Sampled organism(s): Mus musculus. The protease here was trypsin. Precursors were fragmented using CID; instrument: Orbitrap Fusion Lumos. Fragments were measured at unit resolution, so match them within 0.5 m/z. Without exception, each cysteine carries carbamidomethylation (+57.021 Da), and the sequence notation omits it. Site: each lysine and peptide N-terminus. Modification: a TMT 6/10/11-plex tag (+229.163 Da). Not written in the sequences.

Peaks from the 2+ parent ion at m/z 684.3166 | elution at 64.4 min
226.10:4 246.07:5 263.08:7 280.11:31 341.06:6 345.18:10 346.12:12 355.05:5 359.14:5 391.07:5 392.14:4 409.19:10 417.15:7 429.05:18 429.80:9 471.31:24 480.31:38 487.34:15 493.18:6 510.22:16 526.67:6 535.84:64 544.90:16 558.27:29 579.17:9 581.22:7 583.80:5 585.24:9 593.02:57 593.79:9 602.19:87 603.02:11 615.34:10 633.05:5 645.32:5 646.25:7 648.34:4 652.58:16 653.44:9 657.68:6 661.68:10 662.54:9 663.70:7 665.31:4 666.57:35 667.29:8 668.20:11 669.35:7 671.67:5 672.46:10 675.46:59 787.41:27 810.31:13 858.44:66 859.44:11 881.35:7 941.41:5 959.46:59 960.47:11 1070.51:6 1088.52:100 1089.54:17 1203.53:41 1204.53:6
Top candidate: EQAGGDATENF - almost certain, 99%
Theoretical neutral mass: 1366.6204 Da
Precursor mass error: -1.3 ppm
Bond coverage: 9 of 10
Source protein: Cytochrome b5 (Cyb5a, P56395)
Taxon: Mus musculus
Measured neutral mass: 1366.619 Da
Peptide ends: one end was not made by the enzyme
Order not fixed by the main ion series: N10-F11
Interpreted peaks:
1088.52  b9+
858.44  b7+
959.46  b8+
675.46  precursor-H2O++
280.11  y2+
558.27  b3+
787.41  b6+
1089.54  b9+ 13C
510.22  y4+
487.34  b2+
810.31  y8+
960.47  b8+ 13C
859.44  b7+ 13C
672.46  b5+
409.19  y3+
615.34  b4+
263.08  y2-NH3+
581.22  y5+
881.35  y9+
1070.51  b9-H2O+
493.18  y4-NH3+
941.41  b8-H2O+
391.07  y3-H2O+
359.14  b1+